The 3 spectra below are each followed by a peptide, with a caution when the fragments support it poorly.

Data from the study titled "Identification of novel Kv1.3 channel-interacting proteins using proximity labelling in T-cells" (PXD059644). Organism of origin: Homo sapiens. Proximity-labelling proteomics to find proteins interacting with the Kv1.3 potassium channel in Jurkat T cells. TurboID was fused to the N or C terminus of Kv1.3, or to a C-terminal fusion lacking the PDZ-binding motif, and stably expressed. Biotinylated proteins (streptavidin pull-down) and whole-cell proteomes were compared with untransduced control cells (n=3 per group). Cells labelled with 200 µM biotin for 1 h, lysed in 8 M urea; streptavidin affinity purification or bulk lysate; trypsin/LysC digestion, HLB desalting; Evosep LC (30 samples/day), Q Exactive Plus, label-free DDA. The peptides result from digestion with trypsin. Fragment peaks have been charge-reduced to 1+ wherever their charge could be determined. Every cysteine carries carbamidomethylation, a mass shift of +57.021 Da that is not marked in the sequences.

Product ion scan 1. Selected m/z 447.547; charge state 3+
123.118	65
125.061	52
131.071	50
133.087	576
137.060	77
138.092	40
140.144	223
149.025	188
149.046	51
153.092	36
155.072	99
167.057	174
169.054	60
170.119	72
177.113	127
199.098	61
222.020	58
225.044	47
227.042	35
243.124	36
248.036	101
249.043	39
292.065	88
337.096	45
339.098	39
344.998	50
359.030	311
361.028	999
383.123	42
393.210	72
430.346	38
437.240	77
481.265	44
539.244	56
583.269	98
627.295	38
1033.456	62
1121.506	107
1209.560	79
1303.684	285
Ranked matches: none found

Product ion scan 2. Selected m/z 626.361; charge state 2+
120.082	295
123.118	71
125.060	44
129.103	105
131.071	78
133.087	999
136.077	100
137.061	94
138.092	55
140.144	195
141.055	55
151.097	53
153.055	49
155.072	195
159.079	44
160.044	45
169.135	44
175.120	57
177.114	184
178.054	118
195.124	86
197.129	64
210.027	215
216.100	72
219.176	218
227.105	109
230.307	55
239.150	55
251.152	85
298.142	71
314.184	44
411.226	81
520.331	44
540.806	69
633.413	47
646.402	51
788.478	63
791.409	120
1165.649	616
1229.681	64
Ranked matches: none found

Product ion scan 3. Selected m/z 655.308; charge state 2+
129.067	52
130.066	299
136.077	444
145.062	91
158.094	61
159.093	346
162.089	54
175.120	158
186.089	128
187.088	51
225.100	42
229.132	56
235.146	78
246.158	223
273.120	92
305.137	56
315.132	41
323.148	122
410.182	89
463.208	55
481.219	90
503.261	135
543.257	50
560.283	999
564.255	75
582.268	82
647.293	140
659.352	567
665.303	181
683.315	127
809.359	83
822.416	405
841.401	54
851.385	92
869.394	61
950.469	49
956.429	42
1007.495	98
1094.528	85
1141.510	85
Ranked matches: no reliable match